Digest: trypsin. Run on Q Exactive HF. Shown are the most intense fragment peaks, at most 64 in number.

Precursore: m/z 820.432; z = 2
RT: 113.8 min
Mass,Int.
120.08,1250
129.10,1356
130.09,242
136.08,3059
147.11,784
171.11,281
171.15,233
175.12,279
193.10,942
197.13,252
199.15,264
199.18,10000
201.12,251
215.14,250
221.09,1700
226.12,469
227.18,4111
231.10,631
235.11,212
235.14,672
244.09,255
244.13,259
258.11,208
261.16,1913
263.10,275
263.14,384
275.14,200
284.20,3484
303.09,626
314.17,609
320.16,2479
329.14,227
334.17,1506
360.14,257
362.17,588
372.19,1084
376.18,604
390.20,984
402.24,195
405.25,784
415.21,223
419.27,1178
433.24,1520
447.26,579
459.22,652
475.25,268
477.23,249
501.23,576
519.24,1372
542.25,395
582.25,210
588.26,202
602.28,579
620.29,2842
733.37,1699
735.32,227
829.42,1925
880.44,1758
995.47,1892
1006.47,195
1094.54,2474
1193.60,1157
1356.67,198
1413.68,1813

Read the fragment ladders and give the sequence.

From precursor m/z 820.432 and charge 2+, the neutral mass comes to 1638.849 Da.

For the y series, read from the C-terminus and start from water plus a proton (19.018):
y1 147.11: +128.09 = K
y2 261.16: +114.05 = N
y3 390.20: +129.04 = E
y4 519.24: +129.04 = E
y5 620.29: +101.05 = T
y6 733.37: +113.08 = L/I
y7 880.44: +147.07 = F
y8 995.47: +115.03 = D
y9 1094.54: +99.07 = V
y10 1193.60: +99.06 = V
y11 1356.67: +163.07 = Y
y12 1413.68: +57.01 = G
End of the y ladder to MH+: 226.18 = maybe L/I + L/I

We read the b series from the N-terminus, starting from a proton (1.007):
b2 227.18: +226.17 = maybe L/I + L/I
b3 284.20: +57.02 = G
b4 447.26: +163.06 = Y

The steps fix [226.17 Da]GYVVDFLTEENK, where a mass stands for residues that they leave open. Leu and Ile weigh the same, so both are written L.

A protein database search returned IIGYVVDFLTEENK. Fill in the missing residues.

Gap 226.17 -> II (226.168)
Whole peptide: calculated 1638.850 Da, measured 1638.849.

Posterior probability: 99%
Fragment annotation:
immonium F: 120.08
y1-H2O: 129.10
y1-NH3: 130.09
immonium Y: 136.08
y1: 147.11
IG internal: 171.11
VV-CO internal: 171.15
GY-CO internal: 193.10
LT-H2O internal: 197.13
VV internal: 199.15
a2: 199.18
LT internal: 215.14
GY internal: 221.09
b2: 227.18
TE internal: 231.10
DF-CO internal: 235.11
YV-CO internal: 235.14
EN internal: 244.09
y2-NH3: 244.13
y2: 261.16
DF internal: 263.10
YV internal: 263.14
b3: 284.20
VVD internal: 314.17
GYV internal: 320.16
IGY internal: 334.17
TEE internal: 360.14
VDF internal: 362.17
y3-H2O: 372.19
DFL internal: 376.18
y3: 390.20
IGYV internal: 433.24
b4: 447.26
VDFL internal: 475.25
YVVD internal: 477.23
y4-H2O: 501.23
y4: 519.24
y5-H2O: 602.28
y5: 620.29
y6: 733.37
y7: 880.44
y8: 995.47
y9: 1094.54
y10: 1193.60
y11: 1356.67
y12: 1413.68